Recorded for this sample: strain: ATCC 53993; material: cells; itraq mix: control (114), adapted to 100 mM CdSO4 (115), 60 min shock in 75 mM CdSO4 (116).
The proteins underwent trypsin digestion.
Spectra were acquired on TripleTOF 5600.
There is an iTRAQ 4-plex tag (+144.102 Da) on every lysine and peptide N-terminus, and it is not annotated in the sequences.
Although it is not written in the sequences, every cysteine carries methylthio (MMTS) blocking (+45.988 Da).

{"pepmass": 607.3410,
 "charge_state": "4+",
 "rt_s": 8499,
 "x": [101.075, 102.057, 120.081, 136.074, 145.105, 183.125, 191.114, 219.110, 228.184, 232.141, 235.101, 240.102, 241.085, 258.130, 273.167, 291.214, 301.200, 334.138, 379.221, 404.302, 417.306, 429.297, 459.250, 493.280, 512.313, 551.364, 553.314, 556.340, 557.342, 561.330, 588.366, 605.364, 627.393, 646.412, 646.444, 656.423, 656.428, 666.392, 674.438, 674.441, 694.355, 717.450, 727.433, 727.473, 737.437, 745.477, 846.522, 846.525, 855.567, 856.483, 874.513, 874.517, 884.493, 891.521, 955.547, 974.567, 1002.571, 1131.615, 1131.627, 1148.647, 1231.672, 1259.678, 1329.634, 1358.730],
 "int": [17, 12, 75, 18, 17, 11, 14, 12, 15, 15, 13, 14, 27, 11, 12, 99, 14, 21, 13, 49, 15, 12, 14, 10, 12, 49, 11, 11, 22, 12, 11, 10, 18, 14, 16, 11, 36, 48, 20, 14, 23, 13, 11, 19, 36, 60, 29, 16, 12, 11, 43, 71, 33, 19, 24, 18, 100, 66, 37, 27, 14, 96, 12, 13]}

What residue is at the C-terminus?
Lysine (K)

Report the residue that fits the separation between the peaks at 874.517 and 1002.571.
Peak-to-peak difference 128.054; matches glutamine (Q), residue mass 128.059.

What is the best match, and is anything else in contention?
1) KLGSAEQEQVLAFADFLK (almost certain)

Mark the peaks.
291.214	y1
404.302	y2
551.364	y3
666.392	y4
737.437	y5
884.493	y6
955.547	y7
417.306	b1
674.441	b4
745.477	b5
874.517	b6
1002.571	b7
1131.627	b8
1259.678	b9
1358.730	b10
656.428	b4-H2O
727.473	b5-H2O
493.280	b7-NH3++
646.444	a4
846.525	a6
219.110	int(AF)
334.138	int(FAD)
120.081	imm. F

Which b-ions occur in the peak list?
b1, b4, b5, b6, b7, b8, b9 and b10.

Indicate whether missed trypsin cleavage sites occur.
1, C-terminal to K1.

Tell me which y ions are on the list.
y1, y2, y3, y4, y5, y6 and y7.

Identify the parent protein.
Crp/Fnr family transcriptional regulator (DN052_09000, A0A2W1KDL5), residues 14 to 31.